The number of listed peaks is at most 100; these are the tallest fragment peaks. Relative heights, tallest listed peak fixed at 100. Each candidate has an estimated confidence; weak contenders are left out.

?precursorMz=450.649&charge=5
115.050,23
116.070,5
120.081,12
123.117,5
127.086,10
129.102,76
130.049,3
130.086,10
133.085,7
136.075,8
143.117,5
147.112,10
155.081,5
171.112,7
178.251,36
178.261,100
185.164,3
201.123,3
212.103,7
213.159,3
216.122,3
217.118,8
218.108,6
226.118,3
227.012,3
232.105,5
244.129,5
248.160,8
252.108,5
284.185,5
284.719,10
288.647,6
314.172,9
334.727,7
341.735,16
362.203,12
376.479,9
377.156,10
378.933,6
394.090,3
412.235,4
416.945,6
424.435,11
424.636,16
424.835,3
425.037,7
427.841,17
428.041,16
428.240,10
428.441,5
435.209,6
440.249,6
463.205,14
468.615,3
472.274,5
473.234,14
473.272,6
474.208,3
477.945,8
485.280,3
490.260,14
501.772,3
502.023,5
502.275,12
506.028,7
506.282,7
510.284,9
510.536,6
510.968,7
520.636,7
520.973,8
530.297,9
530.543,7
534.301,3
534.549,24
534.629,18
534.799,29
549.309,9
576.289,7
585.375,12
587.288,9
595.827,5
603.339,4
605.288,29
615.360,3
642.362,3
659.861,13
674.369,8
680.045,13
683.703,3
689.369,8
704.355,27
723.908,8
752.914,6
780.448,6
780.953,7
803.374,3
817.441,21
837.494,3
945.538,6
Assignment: GGPNNHLLKNMKKIVDQNTK
Confidence in the match: 99%
PTMs: none; Molecular formula: C96H165N31O29S; Theoretical neutral mass: 2248.2110 Da; Bonds covered: 13 of 19; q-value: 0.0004; Residues whose order the peaks leave open: N4-L7, N10-K12
Ion assignments: {"b2": 115.050, "y2-NH3 2+": 116.070, "y1-H2O": 129.102, "y1-NH3": 130.086, "y1": 147.112, "b3": 212.103, "y2": 248.160, "y3": 362.203, "y18 5+": 427.841, "y18 5+ iso1": 428.041, "y18 5+ iso2": 428.240, "y18 5+ iso3": 428.441, "internal-PNNH": 463.205, "y4-NH3": 473.234, "y8 2+": 473.272, "y4": 490.260, "y13 3+": 520.636, "y13 3+ iso1": 520.973, "internal-PNNHL": 576.289, "y5": 605.288, "y11 2+": 659.861, "y17 3+": 680.045, "internal-PNNHLL": 689.369, "y6": 704.355, "y12 2+": 723.908, "y13 2+": 780.448, "y13 2+ iso1": 780.953, "y7": 817.441, "y8": 945.538}

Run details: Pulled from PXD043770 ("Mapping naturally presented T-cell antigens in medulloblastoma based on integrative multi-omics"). Source organism: Homo sapiens. Recorded for this sample: material: brain tumor tissue; clinical group: medulloblastoma; extract: HLA class II immunoprecipitation (Tü39 and L243). The workflow contained no protease digestion step. Note that the data were acquired on Orbitrap Fusion Lumos with HCD fragmentation.